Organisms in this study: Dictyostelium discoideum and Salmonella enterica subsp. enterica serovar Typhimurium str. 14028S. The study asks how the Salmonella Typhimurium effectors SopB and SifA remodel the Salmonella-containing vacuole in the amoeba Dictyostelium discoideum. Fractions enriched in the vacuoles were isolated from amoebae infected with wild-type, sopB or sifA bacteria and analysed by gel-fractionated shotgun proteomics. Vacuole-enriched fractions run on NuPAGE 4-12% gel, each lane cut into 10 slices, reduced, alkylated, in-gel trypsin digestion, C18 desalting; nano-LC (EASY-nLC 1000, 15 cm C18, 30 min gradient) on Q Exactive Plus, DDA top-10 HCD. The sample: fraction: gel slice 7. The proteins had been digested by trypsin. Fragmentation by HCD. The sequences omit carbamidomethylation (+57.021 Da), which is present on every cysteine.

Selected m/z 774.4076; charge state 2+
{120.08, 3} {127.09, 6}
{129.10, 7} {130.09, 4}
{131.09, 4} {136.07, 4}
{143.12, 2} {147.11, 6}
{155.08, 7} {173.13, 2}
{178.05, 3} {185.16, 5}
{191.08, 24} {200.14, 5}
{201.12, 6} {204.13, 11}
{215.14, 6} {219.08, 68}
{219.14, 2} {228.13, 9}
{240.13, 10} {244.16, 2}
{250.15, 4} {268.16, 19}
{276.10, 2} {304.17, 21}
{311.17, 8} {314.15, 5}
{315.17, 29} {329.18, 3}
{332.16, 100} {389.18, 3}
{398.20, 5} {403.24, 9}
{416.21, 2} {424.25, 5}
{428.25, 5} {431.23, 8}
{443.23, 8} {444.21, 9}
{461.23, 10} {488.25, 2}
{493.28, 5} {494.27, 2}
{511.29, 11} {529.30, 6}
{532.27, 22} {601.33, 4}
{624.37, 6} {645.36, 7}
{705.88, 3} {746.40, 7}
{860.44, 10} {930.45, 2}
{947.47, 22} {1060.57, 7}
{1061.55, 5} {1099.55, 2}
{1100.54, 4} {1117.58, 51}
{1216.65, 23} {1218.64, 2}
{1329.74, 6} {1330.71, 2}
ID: M[+15.9949]ALVGLSNTLAQEGK (prob. 99%)
Modified residues: oxidation on M1
Precursor error: -1.2 ppm
Share of listed intensity explained: 82%
Bonds covered: 12 of 14
Protein match: Peroxisomal multifunctional enzyme A (mfeA, Q9NKW1)
Position in protein: 167-181
Species: Dictyostelium discoideum
Measured neutral mass: 1546.801 Da
Order not fixed by the main ion series: M1-A2, Q12-E13
Fragment assignments:
- y1, 147.11
- y2, 204.13
- y4, 461.23
- y5, 532.27
- y6, 645.36
- y7, 746.40
- y8, 860.44
- y9, 947.47
- y10, 1060.57
- y11, 1117.58
- y12, 1216.65
- y13, 1329.74
- b2, 219.08
- b3, 332.16
- b4, 431.23
- b5, 488.25
- b6, 601.33
- y1-H2O, 129.10
- y1-NH3, 130.09
- y3-H2O, 315.17
- y4-H2O, 443.23
- y4-NH3, 444.21
- y9-NH3, 930.45
- b2-CH4SO, 155.08
- b3-CH4SO, 268.16
- b3-H2O, 314.15
- b5-CH4SO, 424.25
- b7-CH4SO, 624.37
- a2, 191.08
- a3, 304.17
- a4, 403.24
- int(LS-CO), 173.13
- int(LS), 201.12
- int(TL), 215.14
- int(NTL-H2O), 311.17
- int(NTL), 329.18
- int(LSNT), 416.21